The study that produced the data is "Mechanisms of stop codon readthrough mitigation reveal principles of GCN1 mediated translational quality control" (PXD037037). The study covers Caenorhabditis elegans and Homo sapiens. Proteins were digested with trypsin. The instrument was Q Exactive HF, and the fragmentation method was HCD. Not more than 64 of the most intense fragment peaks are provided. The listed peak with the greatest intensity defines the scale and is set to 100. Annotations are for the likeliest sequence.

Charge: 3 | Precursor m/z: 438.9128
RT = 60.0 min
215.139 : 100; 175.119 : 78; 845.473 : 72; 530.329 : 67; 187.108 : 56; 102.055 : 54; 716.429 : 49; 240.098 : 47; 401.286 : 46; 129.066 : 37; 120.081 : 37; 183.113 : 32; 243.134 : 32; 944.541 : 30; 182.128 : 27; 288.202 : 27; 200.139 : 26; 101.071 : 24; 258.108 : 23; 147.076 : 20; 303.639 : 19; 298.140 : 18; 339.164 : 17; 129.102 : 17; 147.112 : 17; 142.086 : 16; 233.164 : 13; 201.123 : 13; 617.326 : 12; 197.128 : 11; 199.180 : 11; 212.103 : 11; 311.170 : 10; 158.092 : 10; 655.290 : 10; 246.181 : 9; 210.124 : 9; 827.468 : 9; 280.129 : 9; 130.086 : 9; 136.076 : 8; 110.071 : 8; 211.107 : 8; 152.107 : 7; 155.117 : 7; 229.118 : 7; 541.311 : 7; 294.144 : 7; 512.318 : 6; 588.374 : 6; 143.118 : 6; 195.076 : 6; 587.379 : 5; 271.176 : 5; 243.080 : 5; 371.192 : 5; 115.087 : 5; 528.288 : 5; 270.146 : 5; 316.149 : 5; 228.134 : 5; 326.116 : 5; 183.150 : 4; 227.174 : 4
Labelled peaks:
175.119  y1
288.202  y2
401.286  y3
530.329  y4
716.429  y5
845.473  y6
944.541  y7
243.134  b2
371.192  b3
158.092  y1-17
271.176  y2-17
512.318  y4-18
827.468  y6-18
528.288  y8-17(2+)
215.139  a2
199.180  internal-LL-28
200.139  internal-QV-28
201.123  internal-VE-28
211.107  internal-VE-18
227.174  internal-LL
228.134  internal-QV
229.118  internal-VE
240.098  internal-EQ-18
258.108  internal-EQ
298.140  internal-EK[Carboxymethyl]-18
316.149  internal-EK[Carboxymethyl]
101.071  Imm-Q
102.055  Imm-E
Suggested sequence: LEQVEK[Carboxymethyl]ELLR - likely
Measured neutral mass: 1313.717 Da